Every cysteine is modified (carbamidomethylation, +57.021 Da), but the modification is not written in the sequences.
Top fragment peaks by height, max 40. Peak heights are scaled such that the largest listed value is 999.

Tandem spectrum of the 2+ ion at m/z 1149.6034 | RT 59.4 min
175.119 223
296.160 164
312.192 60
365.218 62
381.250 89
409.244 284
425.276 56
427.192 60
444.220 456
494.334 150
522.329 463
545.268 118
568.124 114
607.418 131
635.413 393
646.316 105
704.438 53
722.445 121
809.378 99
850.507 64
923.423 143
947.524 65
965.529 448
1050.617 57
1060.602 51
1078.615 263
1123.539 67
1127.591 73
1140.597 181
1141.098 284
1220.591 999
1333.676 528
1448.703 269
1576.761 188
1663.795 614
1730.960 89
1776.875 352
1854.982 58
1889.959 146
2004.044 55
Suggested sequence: PPTLLLSQDLPSLNYTTPGDR - 0.99
PTMs: none
Molecular formula: C102H164N26O34
Calculated mass: 2297.1903 Da
Mass error: +0.8 ppm
Precursor neutral mass: 2297.192 Da
Order not shown by the fragments: P1-T3, S12-L13, P18-D20
Interpreted peaks: 175.119 (y1) | 296.160 (b3) | 312.192 (int(PTL)) | 381.250 (a4) | 409.244 (b4) | 425.276 (int(PTLL)) | 427.192 (y4-NH3) | 444.220 (y4) | 494.334 (a5) | 522.329 (b5) | 545.268 (y5) | 607.418 (a6) | 635.413 (b6) | 646.316 (y6) | 704.438 (b7-H2O) | 722.445 (b7) | 809.378 (y7) | 850.507 (b8) | 923.423 (y8) | 947.524 (b9-H2O) | 965.529 (b9) | 1050.617 (a10) | 1060.602 (b10-H2O) | 1078.615 (b10) | 1123.539 (y10) | 1140.597 (parent-H2O++) | 1141.098 (parent-NH3++) | 1220.591 (y11) | 1333.676 (y12) | 1448.703 (y13) | 1576.761 (y14) | 1663.795 (y15) | 1776.875 (y16) | 1854.982 (b17) | 1889.959 (y17)

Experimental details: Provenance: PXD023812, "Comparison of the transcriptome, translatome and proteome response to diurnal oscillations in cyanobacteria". Organism(s): Synechocystis sp. PCC 6803 substr. GT-I. Sample conditions: strain: PCC 6803 substrain GT-I; material: cells; medium: BG-11; setting: turbidostat photobioreactor, artificial day-night light regime, 7% CO2. The digestion used trypsin. Run on Q Exactive HF, fragmented with HCD.